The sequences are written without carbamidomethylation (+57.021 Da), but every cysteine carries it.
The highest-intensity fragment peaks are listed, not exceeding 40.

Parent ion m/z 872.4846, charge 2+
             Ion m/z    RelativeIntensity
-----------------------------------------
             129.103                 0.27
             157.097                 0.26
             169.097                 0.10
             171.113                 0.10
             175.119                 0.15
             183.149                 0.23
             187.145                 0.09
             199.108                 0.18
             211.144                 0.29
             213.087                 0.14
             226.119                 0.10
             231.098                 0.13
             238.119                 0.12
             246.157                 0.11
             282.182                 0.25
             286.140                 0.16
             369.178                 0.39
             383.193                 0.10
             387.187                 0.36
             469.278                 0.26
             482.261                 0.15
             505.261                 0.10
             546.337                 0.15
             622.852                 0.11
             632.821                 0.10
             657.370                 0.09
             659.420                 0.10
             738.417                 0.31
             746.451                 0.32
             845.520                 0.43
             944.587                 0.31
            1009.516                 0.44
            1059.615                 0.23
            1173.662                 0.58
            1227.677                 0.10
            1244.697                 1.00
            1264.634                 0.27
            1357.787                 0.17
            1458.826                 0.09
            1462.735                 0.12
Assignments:
1244.697: y12
1173.662: y11
845.520: y8
369.178: b4-H2O
387.187: b4
746.451: y7
944.587: y9
129.103: a2
157.097: b2
1059.615: y10
1357.787: y13
286.140: b3
546.337: y5
482.261: b5-H2O
175.119: y1
213.087: int(ET-H2O)
231.098: int(ET)
246.157: y2
622.852: y12++
659.420: y6
1227.677: y12-NH3
1458.826: y14
Candidate: GVETIANDVVSLATKAR
Confidence: very high
Calculated mass: 1742.9527 Da; Mass error: +1.1 ppm; Bond coverage: 13 of 16; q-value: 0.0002; Taxon: Homo sapiens; Neutral mass: 1742.955 Da; Order taken from the database: G1-V2, A13-K15

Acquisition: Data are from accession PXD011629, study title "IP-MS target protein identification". Antibody cross-linked to CNBr-activated Sepharose 4B, pull-down from membrane or nuclear extracts; target band excised from Coomassie-stained SDS-PAGE, in-gel digested; LC-MS/MS on Q Exactive or LTQ Orbitrap Velos. Digestion enzyme: trypsin. Tandem mass spectra were obtained by HCD.